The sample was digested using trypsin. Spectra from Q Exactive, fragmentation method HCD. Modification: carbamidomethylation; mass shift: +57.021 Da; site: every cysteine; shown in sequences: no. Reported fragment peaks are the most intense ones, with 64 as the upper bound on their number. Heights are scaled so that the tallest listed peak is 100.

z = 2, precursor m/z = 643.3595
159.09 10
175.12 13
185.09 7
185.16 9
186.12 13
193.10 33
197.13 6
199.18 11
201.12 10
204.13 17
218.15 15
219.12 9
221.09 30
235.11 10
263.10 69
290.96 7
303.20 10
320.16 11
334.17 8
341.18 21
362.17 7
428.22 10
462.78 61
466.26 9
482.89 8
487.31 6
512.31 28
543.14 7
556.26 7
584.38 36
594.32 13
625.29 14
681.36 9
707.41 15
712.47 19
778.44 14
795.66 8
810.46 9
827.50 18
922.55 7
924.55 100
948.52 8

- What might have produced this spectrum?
  FDVPDKPGVLAK
ID confidence: 99%

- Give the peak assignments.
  [(197.13, "int. VP"), (201.12, "y2-NH3+"), (218.15, "y2+"), (235.11, "a2+"), (263.10, "b2+"), (334.17, "a3+"), (341.18, "int. PDK"), (362.17, "b3+"), (462.78, "y9++"), (512.31, "y10++"), (584.38, "y6+"), (594.32, "int. PDKPGV"), (712.47, "y7+"), (810.46, "y8-NH3+"), (827.50, "y8+"), (924.55, "y9+")]

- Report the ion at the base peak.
  That's y9+ at m/z 924.55, in other words the last 9 residues (PDKPGVLAK), charge 1+.